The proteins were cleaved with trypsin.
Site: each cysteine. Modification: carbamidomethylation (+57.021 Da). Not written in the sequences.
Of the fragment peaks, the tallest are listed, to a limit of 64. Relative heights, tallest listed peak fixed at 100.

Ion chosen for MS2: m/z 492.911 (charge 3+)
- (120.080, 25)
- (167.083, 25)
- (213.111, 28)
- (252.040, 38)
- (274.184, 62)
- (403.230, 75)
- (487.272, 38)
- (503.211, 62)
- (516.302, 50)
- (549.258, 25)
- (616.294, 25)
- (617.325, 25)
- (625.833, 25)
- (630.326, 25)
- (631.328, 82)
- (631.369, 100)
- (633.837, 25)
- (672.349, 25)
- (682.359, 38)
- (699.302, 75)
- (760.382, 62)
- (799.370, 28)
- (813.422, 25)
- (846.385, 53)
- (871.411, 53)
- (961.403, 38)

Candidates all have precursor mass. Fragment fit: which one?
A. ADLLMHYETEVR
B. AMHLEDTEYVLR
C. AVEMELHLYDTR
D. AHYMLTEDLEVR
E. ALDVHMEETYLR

Chosen: D (AHYMLTEDLEVR). Count the b and y ions that match: 2 for A, 0 for B, 0 for C, 7 for D and 0 for E.

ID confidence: 0.99
Ion assignments:
y2+ 274.184
y3+ 403.230
b4+ 503.211
b5+ 616.294
y6+ 760.382
b7+ 846.385
b8+ 961.403